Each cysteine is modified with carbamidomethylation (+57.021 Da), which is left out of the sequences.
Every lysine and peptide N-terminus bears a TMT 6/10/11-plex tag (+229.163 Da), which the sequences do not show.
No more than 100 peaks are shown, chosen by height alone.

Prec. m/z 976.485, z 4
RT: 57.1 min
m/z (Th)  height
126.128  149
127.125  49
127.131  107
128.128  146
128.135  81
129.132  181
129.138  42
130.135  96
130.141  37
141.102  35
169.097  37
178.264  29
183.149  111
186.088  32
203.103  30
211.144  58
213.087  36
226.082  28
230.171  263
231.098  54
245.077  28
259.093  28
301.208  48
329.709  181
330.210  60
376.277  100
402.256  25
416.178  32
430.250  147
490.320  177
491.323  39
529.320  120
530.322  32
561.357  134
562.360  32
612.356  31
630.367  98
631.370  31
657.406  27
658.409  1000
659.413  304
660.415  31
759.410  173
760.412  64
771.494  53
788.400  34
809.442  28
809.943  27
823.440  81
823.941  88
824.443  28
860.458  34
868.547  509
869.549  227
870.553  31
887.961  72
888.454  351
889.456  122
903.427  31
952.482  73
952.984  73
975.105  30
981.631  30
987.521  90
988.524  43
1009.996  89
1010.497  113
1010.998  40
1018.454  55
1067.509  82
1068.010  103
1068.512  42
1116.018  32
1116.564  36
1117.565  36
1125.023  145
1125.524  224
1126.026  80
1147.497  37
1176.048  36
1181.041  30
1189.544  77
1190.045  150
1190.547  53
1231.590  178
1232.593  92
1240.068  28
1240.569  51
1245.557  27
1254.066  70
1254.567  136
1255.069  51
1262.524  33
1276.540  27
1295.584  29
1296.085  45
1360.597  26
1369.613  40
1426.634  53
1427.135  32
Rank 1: AEVTEEVEDGKEEDDDEETENALPIPANK
Confidence in the match: 99%
Modified residues: only the fixed ones | Formula: C156[13C]12H267N36[15N]3O66 | Monoisotopic mass: 3901.9049 Da | Intensity explained: 93% | Bond coverage: 24 of 28 | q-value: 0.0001 | Residues whose order the peaks leave open: G10-K11, T19-A22
Fragment annotation: 126.128 reporter; 127.125 reporter; 127.131 reporter; 128.128 reporter; 128.135 reporter; 129.132 reporter; 129.138 reporter; 130.135 reporter; 130.141 reporter; 141.102 internal PA-CO; 169.097 internal PA; 183.149 internal LP-CO; 186.088 internal NA; 203.103 internal TE-CO; 211.144 internal LP; 213.087 internal TE-H2O; 230.171 intact tag; 231.098 internal TE; 245.077 internal ED; 259.093 internal EE; 301.208 b1+; 329.709 y4++; 330.210 y4++ isotope; 376.277 y1+; 402.256 a2+; 416.178 internal TENA; 430.250 b2+; 490.320 y2+; 491.323 y2+ isotope; 529.320 b3+; 530.322 b3+ isotope; 561.357 y3+; 562.360 y3+ isotope; 612.356 b4-H2O+; 630.367 b4+; 631.370 b4+ isotope; 658.409 y4+; 659.413 y4+ isotope; 660.415 y4+ 2nd isotope; 759.410 b5+; 760.412 b5+ isotope; 771.494 y5+; 823.440 b11++; 823.941 b11++ isotope; 824.443 b11++ 2nd isotope; 860.458 a6+; 868.547 y6+; 869.549 y6+ isotope; 870.553 y6+ 2nd isotope; 887.961 b12++; 888.454 b6+; 889.456 b6+ isotope; 952.482 b13++; 952.984 b13++ isotope; 981.631 y7+; 987.521 b7+; 988.524 b7+ isotope; 1009.996 b14++; 1010.497 b14++ isotope; 1010.998 b14++ 2nd isotope; 1067.509 b15++; 1068.010 b15++ isotope; 1068.512 b15++ 2nd isotope; 1116.018 b16-H2O++; 1116.564 b8+; 1117.565 b8+ isotope; 1125.023 b16++; 1125.524 b16++ isotope; 1126.026 b16++ 2nd isotope; 1181.041 b17-NH3++; 1189.544 b17++; 1190.045 b17++ isotope; 1190.547 b17++ 2nd isotope; 1231.590 b9+; 1232.593 b9+ isotope; 1245.557 b18-NH3++; 1254.066 b18++; 1254.567 b18++ isotope; 1255.069 b18++ 2nd isotope; 1295.584 b19-H2O++; 1296.085 b19-H2O++ isotope; 1360.597 b20-NH3++

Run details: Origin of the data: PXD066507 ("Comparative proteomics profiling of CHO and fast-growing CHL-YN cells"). The specimen is from Cricetulus griseus. Sample conditions: tmt channels: CHO-K1-IgG cells, CHL-YN-IgG cells, lung tissue (triplicates); fraction: 24. The protein sample was treated with trypsin for digestion. Fragmentation: HCD; instrument: Orbitrap Fusion Lumos.